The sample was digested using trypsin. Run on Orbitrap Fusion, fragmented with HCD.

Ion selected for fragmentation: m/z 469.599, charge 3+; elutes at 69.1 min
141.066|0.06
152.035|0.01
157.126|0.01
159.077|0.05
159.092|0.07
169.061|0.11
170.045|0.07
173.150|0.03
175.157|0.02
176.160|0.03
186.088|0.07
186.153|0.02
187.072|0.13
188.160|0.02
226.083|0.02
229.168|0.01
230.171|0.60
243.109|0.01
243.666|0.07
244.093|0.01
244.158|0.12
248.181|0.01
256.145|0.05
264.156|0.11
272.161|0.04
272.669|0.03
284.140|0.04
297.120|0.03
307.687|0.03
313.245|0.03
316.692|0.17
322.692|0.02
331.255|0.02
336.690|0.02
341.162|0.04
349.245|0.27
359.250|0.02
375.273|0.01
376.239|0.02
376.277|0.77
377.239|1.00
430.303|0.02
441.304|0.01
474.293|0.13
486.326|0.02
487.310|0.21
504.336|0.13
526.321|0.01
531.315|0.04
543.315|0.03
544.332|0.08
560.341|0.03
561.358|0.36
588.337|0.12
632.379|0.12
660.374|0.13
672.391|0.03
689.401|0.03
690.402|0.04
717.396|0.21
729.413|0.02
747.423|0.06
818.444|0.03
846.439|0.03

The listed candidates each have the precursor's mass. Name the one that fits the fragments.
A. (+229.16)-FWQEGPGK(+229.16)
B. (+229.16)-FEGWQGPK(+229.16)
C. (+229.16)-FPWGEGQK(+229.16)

C; (+229.16)-FPWGEGQK(+229.16).

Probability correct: 99%
Marked peaks:
  159.077 GE-28 internal
  159.092 imm. W
  169.061 GE-18 internal
  186.088 GQ internal
  187.072 GE internal
  226.083 GEG-18 internal
  230.171 intact tag
  244.093 GEG internal
  244.158 y2-17^2
  256.145 PW-28 internal
  272.669 y3-17^2
  284.140 PW internal
  341.162 PWG internal
  349.245 a1
  359.250 y1-17
  376.277 y1
  377.239 b1
  474.293 b2
  486.326 y2-18
  487.310 y2-17
  504.336 y2
  544.332 y3-17
  561.358 y3
  632.379 a3
  660.374 b3
  672.391 y4-18
  689.401 a4
  690.402 y4
  717.396 b4
  729.413 y5-18
  747.423 y5
  818.444 a5
  846.439 b5